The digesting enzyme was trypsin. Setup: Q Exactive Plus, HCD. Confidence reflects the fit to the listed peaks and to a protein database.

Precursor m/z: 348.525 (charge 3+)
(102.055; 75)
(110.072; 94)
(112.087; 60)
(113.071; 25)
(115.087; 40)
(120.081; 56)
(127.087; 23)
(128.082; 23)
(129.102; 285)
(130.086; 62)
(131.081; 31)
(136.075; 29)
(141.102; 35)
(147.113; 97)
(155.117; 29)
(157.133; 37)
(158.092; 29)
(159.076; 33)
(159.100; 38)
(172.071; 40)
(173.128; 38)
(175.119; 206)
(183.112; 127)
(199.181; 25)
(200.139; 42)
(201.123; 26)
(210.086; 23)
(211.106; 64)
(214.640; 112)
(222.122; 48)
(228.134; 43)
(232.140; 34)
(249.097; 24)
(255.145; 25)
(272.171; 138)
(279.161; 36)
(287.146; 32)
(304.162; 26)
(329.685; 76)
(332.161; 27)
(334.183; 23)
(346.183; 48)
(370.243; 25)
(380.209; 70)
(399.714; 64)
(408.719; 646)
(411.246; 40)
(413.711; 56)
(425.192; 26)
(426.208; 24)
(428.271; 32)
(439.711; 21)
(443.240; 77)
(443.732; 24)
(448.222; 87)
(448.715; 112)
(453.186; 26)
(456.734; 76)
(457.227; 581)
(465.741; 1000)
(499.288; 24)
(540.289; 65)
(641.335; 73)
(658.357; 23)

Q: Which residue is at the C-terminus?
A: Arginine [R].

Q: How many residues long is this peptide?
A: 9 residues long.

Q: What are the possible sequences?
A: LNGTTERPR
P(correct): 99%

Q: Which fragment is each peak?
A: immonium E = 102.055, immonium R-NH3 = 112.087, int(GT-CO) = 131.081, y1-NH3 = 158.092, int(GT) = 159.076, int(NG) = 172.071, y1 = 175.119, a2 = 200.139, b2-NH3 = 211.106, y3^2 = 214.640, b2 = 228.134, y2-NH3 = 255.145, y2 = 272.171, y4^2 = 279.161, y5^2 = 329.685, y6^2 = 380.209, y7-H2O^2 = 399.714, y7^2 = 408.719, y3-NH3 = 411.246, y3 = 428.271, y8-H2O^2 = 456.734, y8-NH3^2 = 457.227, y8^2 = 465.741, y4-NH3 = 540.289, y5-NH3 = 641.335, y5 = 658.357

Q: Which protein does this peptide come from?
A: Large ribosomal subunit protein uL18c (Mp_6g08500, A0AAF6BPX2), residues 84 to 92; it is shared, with other genes numbering 1.